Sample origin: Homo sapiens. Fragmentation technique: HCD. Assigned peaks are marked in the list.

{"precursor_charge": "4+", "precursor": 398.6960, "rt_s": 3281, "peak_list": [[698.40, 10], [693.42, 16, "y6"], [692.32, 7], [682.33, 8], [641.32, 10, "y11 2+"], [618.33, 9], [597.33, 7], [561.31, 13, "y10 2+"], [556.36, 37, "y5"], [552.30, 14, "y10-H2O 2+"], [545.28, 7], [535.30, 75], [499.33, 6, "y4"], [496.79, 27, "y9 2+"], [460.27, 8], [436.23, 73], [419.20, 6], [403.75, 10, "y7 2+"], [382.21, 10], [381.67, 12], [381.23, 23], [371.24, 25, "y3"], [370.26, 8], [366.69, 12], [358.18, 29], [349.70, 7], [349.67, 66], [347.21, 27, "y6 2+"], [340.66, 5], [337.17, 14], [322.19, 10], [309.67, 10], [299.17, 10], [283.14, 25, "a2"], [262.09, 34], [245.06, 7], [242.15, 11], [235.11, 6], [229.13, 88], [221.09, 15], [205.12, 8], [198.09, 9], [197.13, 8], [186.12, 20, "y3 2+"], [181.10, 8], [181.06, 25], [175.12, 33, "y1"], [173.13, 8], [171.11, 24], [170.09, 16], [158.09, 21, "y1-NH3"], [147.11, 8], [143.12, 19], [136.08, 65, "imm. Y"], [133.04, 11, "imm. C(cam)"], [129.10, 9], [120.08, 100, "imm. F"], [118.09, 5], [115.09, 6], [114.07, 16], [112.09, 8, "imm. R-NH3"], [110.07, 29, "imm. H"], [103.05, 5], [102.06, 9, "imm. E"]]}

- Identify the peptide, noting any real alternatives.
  {"FYC[+57.0215]EGELHGKPVR": 0.90}

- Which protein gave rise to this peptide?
  Lipocalin-1 (LCN1, P31025), residues 117 to 129.

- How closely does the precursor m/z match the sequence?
  theoretical_mz=398.6976; error=-4.0 ppm.

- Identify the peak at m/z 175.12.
  m/z 175.12 is labelled y1, which refers to the last residue (R), charge 1+.

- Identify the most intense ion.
  At m/z 120.08 the ion is imm. F, which denotes the immonium ion of phenylalanine.